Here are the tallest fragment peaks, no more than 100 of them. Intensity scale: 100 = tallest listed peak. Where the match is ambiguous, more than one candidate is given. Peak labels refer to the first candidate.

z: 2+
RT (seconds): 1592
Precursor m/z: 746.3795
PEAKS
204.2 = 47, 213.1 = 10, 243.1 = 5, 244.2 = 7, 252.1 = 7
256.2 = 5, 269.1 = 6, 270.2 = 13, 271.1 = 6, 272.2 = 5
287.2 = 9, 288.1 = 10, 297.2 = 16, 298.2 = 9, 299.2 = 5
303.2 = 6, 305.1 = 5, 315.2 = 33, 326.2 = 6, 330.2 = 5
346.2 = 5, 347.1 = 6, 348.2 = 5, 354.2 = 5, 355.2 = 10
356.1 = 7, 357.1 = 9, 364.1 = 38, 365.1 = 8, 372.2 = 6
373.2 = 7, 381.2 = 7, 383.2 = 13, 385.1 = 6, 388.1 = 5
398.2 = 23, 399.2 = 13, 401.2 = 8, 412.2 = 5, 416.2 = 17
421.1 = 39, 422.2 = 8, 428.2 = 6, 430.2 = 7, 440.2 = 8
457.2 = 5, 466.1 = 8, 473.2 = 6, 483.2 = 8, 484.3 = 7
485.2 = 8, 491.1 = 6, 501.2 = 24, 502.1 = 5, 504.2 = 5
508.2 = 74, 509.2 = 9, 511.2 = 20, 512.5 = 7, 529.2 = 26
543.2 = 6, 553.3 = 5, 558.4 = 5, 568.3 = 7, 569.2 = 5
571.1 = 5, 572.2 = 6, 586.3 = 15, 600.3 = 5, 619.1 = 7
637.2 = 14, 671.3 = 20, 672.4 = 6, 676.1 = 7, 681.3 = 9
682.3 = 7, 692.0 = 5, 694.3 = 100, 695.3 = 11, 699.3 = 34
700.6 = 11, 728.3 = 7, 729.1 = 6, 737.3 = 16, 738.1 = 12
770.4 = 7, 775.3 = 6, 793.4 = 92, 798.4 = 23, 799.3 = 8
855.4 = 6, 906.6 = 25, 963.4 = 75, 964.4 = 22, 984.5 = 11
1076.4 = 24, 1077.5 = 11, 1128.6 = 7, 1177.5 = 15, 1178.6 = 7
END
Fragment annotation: 204.2 y2, 364.1 y3, 421.1 y4, 508.2 y5, 637.2 y6, 694.3 y7, 793.4 y8, 906.6 y9, 963.4 y10, 1076.4 y11, 1177.5 y12, 315.2 b3, 416.2 b4, 529.2 b5, 586.3 b6, 699.3 b7, 798.4 b8, 855.4 b9, 984.5 b10, 1128.6 b12, 346.2 y3-H2O, 347.1 y3-NH3, 491.1 y5-NH3, 619.1 y6-H2O, 676.1 y7-H2O, 775.3 y8-H2O, 297.2 b3-H2O, 398.2 b4-H2O, 511.2 b5-H2O, 568.3 b6-H2O, 681.3 b7-H2O, 287.2 a3, 501.2 a5, 558.4 a6, 737.3 precursor-H2O 2+, 365.1 y3 13C, 422.2 y4 13C, 509.2 y5 13C, 695.3 y7 13C, 799.3 b8 13C, 964.4 y10 13C, 1077.5 y11 13C, 1178.6 y12 13C
Rank 1: KGETLGIVGESGC(cam)GK, probability 50%; KGETLGLVGESGC(cam)GK, probability 50%
Precursor neutral mass: 1490.744 Da

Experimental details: The sample derives from Bacillus subtilis subsp. subtilis NCIB 3610 = ATCC 6051 = DSM 10. Experimental condition: strain: NCIB 3610; material: pellicle biofilm cells; time: 28 h. Peptides were produced with trypsin as the protease. The peptide ions were fragmented by HCD. Fragments were measured at unit resolution, so match them within 0.5 m/z.